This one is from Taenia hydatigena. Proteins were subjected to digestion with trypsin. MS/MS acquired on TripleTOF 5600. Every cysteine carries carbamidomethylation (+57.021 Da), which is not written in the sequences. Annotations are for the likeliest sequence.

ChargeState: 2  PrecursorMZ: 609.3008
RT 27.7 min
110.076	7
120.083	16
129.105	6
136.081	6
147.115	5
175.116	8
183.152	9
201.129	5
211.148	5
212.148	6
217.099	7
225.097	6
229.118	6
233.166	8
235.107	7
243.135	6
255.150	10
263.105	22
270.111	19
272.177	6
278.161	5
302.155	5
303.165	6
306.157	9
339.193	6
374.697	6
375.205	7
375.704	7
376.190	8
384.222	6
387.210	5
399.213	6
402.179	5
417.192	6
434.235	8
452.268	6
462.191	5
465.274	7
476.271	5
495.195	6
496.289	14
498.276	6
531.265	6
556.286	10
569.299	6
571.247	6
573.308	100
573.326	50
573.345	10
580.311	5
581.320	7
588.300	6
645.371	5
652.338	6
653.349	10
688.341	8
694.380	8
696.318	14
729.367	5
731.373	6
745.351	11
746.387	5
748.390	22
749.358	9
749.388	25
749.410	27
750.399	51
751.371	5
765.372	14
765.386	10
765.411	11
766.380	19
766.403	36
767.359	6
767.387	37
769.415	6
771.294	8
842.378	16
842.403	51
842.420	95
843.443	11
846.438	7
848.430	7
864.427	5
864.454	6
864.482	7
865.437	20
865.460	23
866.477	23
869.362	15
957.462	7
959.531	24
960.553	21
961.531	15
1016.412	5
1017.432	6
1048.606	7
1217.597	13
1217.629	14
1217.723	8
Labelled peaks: 175.116 is y1 | 272.177 is y2 | 476.271 is y4 | 573.308 is y5 | 688.341 is y6 | 745.351 is y7 | 842.420 is y8 | 263.105 is b2 | 376.190 is b3 | 255.150 is y2-NH3 | 556.286 is y5-NH3 | 235.107 is a2 | 1217.597 is parent | 270.111 is int. PGD | 120.083 is immonium F
Peptide matches:
1) FDIPGDPGFPR, confident, 99%
Formula: C57H80N14O16 | Monoisotopic mass: 1216.5877 Da | Cleavages seen: 8 of 10 | From protein: Actin-related protein 2/3 complex subunit 3 (TcWFU_000417, A0ABR4QCM9) | Observed mass: 1216.587 Da | Order not fixed by the main ion series: F1-D2, G8-F9